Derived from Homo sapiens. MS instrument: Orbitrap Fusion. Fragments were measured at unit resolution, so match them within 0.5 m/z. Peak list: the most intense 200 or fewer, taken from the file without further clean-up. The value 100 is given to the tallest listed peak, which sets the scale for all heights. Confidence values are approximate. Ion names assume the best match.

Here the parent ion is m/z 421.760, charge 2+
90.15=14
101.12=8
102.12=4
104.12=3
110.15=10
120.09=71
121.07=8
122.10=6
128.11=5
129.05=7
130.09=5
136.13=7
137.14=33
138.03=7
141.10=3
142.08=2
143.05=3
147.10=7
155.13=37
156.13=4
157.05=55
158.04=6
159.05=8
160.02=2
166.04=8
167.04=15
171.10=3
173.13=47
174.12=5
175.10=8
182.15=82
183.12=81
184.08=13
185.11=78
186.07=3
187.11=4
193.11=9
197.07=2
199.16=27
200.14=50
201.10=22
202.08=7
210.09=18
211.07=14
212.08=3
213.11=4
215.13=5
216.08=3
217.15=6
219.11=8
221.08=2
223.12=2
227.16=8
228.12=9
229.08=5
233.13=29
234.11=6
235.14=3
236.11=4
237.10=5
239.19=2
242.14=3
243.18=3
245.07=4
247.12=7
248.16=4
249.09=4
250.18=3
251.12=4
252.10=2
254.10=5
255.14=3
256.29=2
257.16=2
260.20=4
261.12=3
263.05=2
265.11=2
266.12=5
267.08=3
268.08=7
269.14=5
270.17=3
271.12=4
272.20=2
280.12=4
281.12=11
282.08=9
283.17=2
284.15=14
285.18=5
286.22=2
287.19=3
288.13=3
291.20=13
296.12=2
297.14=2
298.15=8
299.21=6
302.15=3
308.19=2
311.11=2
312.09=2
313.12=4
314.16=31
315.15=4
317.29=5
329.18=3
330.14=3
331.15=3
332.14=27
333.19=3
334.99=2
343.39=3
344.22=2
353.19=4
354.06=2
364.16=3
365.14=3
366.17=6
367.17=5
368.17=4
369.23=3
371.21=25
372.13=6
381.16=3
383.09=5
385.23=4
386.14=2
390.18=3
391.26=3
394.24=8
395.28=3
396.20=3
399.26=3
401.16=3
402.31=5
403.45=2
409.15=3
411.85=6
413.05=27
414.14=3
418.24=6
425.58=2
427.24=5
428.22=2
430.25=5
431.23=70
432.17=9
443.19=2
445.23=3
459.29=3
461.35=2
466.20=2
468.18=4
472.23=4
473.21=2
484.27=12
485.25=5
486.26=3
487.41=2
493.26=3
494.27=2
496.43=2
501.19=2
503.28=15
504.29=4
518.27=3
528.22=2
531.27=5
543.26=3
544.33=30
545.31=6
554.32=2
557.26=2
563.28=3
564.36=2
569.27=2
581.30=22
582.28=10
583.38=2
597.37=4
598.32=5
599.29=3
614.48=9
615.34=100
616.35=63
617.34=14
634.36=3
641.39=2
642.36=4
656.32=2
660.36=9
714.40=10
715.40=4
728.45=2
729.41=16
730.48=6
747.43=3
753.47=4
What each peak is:
ion	m/z
y1 +R[+10.0083]	185.11
y2 +F	332.14
y3 +V	431.23
y4 +I	544.33
y5 +A	615.34
y6 +V	714.40
b2 +QV	228.12
y1-18	167.04
y2-18	314.16
b2-18	210.09
b3-18	281.12
b4-18	394.24
a1	101.12
a2	200.14
a3	271.12
Imm-F	120.09
y3 13C	432.17
y4 13C	545.31
y6 13C	715.40
Putative peptide: QVAIVFR[+10.0083]
How sure: confident, 99%
Share of listed intensity explained: 30%
Taxon: Homo sapiens
Measured neutral mass: 841.505 Da
Order not shown by the fragments: none